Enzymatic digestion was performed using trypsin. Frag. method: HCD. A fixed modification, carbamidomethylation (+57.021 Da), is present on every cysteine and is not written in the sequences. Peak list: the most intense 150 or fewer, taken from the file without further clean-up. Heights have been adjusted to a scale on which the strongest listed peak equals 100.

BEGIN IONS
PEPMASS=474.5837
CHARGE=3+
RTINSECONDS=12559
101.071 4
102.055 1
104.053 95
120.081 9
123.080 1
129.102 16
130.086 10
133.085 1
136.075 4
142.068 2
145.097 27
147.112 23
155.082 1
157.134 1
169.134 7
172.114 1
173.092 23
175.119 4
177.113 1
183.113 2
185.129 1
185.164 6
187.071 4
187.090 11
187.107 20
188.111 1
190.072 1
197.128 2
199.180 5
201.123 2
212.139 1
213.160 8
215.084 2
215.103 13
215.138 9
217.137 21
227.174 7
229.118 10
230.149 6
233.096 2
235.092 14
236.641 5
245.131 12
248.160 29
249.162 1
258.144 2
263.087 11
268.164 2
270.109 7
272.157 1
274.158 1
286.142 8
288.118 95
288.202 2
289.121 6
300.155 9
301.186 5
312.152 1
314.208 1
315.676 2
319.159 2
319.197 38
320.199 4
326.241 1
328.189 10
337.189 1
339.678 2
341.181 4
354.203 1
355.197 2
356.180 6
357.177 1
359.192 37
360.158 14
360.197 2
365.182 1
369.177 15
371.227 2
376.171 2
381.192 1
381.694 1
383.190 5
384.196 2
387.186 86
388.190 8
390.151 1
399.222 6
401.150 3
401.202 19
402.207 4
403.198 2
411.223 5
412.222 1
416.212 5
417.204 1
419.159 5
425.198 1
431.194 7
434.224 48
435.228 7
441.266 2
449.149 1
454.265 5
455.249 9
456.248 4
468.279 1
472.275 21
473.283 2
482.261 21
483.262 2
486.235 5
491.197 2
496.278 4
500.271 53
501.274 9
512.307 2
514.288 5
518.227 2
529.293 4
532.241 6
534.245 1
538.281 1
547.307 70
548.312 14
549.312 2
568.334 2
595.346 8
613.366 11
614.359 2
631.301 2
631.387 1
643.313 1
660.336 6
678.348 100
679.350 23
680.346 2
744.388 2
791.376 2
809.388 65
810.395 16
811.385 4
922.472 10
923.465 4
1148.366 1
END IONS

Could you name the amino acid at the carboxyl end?
Lysine [K].

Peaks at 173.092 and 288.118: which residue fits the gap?
A difference of 115.026 is observed; it matches aspartate (D), residue mass 115.027.

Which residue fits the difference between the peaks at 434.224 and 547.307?
That is a gap of 113.083, so it matches leucine or isoleucine (L/I) (residue mass 113.084).

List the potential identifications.
1. TADVIIMMLDATK (99%)

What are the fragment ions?
678.348 = y6; 288.118 = b3; 104.053 = imm. M; 387.186 = b4; 547.307 = y5; 809.388 = y7; 500.271 = b5; 434.224 = y4; 319.197 = y3; 359.192 = a4; 248.160 = y2; 145.097 = a2; 679.350 = y6 M+1; 173.092 = b2; 147.112 = y1; 482.261 = b5-H2O; 472.275 = a5; 217.137 = int IM-CO; 187.107 = int DV-CO; 401.202 = int LDAT; 810.395 = y7 M+1; 129.102 = y1-H2O; 369.177 = b4-H2O; 360.158 = int MLD; 548.312 = y5 M+1; 235.092 = int MM-CO; 215.103 = int DV; 245.131 = int IM; 263.087 = int MM; 130.086 = y1-NH3; 922.472 = y8; 229.118 = int LD; 328.189 = int DVI; 501.274 = b5 M+1; 300.155 = int LDA; 213.160 = int VI; 388.190 = b4 M+1; 595.346 = b6-H2O; 431.194 = int MLDA; 270.109 = b3-H2O; 435.228 = y4 M+1; 227.174 = int II; 399.222 = int ADVI; 289.121 = b3 M+1; 230.149 = y2-H2O; 185.164 = int VI-CO; 660.336 = y6-H2O; 199.180 = int II-CO; 301.186 = y3-H2O; 416.212 = y4-H2O; 187.071 = int AD; 402.207 = int LDAT M+1; 320.199 = y3 M+1; 529.293 = y5-H2O; 201.123 = int LD-CO; 473.283 = a5 M+1; 483.262 = b5-H2O M+1; 791.376 = y7-H2O; 491.197 = int MMLD; 441.266 = int DVII; 360.197 = a4 M+1; 376.171 = int IMM; 549.312 = y5 M+2; 339.678 = y6++; 744.388 = b7; 249.162 = y2 M+1; 274.158 = y5++; 188.111 = int DV-CO M+1; 155.082 = b2-H2O; 326.241 = int VII

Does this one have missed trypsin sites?
Zero.

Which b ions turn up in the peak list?
b2, b3, b4, b5 and b7.